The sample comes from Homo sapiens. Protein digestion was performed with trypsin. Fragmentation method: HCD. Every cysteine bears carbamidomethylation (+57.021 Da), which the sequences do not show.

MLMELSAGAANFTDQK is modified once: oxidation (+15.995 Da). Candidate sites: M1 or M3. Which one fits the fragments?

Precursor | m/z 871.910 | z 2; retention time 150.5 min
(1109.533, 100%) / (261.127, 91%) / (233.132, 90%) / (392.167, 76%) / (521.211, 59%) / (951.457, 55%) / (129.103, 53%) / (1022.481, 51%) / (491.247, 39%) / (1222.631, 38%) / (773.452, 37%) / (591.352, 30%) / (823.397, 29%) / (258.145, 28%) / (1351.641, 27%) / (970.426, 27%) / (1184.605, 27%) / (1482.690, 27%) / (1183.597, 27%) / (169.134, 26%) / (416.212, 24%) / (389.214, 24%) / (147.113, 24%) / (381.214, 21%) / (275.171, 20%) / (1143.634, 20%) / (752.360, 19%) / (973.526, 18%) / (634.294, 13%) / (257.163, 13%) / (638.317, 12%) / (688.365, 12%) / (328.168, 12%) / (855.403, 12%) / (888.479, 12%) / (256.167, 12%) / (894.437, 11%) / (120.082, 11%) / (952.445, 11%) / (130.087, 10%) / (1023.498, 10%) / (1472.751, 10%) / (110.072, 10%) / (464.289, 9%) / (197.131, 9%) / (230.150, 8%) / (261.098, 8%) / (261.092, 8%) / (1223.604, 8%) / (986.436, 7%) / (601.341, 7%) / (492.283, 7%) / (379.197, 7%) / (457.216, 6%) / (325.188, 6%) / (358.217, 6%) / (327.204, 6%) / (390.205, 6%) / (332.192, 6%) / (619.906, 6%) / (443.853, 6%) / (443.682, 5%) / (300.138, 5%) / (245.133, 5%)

The residue carrying it is M1: M(ox)LMELSAGAANFTDQK. It is M1, and not M3, that fits b2+ at 261.127 and y14+ at 1482.690.

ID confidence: 98%
Marked peaks:
120.082,Imm-F
129.103,y1-H2O+
130.087,y1-NH3+
147.113,y1+
197.131,b2-CH4SO+
233.132,a2+
245.133,int LM
257.163,y2-H2O+
258.145,y2-NH3+
261.092,int ME
261.127,b2+
275.171,y2+
328.168,b3-CH4SO+
390.205,y3+
392.167,b3+
457.216,b4-CH4SO+
491.247,y4+
521.211,b4+
634.294,b5+
638.317,y5+
752.360,y6+
823.397,y7+
894.437,y8+
951.457,y9+
1022.481,y10+
1109.533,y11+
1351.641,y13+
1482.690,y14+